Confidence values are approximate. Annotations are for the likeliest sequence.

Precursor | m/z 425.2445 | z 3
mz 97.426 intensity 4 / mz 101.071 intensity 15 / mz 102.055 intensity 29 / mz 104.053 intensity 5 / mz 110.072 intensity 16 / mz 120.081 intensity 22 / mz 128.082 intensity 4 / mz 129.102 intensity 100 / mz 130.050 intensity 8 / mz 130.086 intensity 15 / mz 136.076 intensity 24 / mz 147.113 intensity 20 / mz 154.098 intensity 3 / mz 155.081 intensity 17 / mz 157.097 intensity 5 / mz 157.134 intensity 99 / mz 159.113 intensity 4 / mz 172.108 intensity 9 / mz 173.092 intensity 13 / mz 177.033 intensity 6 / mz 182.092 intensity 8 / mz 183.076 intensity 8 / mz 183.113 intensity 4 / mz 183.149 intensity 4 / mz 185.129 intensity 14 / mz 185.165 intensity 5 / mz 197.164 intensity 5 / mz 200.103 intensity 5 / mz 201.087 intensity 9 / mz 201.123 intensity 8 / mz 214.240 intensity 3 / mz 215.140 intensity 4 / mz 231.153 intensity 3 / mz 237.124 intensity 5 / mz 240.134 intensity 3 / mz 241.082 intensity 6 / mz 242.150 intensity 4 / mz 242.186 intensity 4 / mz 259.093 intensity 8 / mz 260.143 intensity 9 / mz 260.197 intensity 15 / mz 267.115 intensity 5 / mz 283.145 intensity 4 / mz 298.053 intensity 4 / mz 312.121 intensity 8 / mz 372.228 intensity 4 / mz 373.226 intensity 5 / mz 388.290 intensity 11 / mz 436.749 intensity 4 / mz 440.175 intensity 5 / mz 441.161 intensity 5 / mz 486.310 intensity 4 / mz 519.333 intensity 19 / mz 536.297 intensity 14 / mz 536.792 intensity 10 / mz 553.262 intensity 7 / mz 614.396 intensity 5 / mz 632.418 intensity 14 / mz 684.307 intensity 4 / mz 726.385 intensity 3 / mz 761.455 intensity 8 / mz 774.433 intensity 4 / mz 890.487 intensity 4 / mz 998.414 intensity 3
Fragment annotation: y1 +K 147.113, y2 +L 260.197, y3 +K 388.290, y4 +M 519.333, y5 +I 632.418, y6 +E 761.455, y7 +E 890.487, b2 +AI 185.129, y1-H2O 129.102, y1-NH3 130.086, y2-H2O 242.186, y6-H2O++ 372.228, y7-H2O++ 436.749, y9-H2O++ 536.297, y9-NH3++ 536.792, a2 157.134, internal IMK 373.226, internal IMKL 486.310, imm. Q 101.071, imm. E 102.055, imm. M 104.053
Top candidate: AIQAEEIMKLK
Match confidence: 99%
Mods: none; Calculated mass: 1272.7112 Da; Share of listed intensity explained: 58%; Bond coverage: 8 of 10; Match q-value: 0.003; Protein's organism: Homo sapiens; Residues whose order the peaks leave open: A1-I2, Q3-A4

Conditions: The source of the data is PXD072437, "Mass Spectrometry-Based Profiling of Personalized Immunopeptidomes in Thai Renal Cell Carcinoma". Source species: Homo sapiens. Sample conditions: material: kidney tumour tissue; clinical group: renal cell carcinoma; extract: HLA class I immunopeptides (W6/32 immunoprecipitation); fraction: 3. The workflow contained no protease digestion step. Analysis was carried out on Q Exactive HF.